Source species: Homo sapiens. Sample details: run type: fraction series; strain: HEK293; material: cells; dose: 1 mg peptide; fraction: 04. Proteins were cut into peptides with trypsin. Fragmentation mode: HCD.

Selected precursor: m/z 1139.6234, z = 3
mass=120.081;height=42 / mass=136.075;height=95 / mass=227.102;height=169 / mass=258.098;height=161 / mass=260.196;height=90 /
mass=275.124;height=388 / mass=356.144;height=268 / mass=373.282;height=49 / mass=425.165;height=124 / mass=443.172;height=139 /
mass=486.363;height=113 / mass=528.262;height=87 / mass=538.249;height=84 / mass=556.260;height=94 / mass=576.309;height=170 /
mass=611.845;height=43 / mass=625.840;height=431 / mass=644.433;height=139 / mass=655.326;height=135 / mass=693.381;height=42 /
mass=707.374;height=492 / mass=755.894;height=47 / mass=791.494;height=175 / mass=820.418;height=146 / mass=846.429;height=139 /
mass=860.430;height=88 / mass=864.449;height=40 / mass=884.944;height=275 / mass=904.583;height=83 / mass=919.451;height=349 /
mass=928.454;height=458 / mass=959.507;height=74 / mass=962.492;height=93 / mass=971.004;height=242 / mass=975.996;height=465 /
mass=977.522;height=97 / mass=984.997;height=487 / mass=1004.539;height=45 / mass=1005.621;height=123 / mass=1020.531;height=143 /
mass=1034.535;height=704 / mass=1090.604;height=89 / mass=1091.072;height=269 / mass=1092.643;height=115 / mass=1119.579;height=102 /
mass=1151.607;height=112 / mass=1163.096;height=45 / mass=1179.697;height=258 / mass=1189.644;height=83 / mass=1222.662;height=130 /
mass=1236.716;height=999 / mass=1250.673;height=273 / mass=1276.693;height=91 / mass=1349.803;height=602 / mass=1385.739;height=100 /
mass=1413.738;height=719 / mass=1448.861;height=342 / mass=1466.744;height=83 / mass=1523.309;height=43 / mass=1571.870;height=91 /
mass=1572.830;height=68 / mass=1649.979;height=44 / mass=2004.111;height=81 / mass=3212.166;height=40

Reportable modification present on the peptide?
No, none to report.

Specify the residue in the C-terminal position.
Lysine, symbol K.

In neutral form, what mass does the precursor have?
3415.848 Da, calculated as (m/z − 1.00728) × 3.

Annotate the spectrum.
Imm-F = 120.081, Imm-Y = 136.075, internal PE = 227.102, y2 = 260.196, b2 = 275.124, internal PEE = 356.144, y3 = 373.282, internal PEES = 443.172, y4 = 486.363, internal PEESL = 556.260, b9 2+ = 576.309, b10 2+ = 625.840, y6 = 644.433, internal PEESLV = 655.326, b5 = 707.374, b12 2+ = 755.894, y7 = 791.494, b13 2+ = 820.418, b14 2+ = 884.944, y8 = 904.583, b15-H2O 2+ = 919.451, b15 2+ = 928.454, b16-H2O 2+ = 975.996, b16 2+ = 984.997, b8 = 1004.539, y9 = 1005.621, b17 2+ = 1034.535, b18 2+ = 1091.072, b19 2+ = 1119.579, b9 = 1151.607, b20 2+ = 1163.096, y11 = 1179.697, y12 = 1236.716, b10 = 1250.673, y13 = 1349.803, a11 = 1385.739, b11 = 1413.738, y14 = 1448.861, y28 2+ = 1571.870, y19 = 2004.111

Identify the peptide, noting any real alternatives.
HHYLRPSLFVYPEESLVIGSSTLFSALLIK 99%

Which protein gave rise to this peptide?
X-ray repair cross-complementing protein 6 (XRCC6, P12956), residues 359 to 388.

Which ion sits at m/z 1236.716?
Peak at m/z 1236.716, assigned y12: the last 12 residues (GSSTLFSALLIK), charge 1+.

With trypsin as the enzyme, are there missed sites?
Count: 0.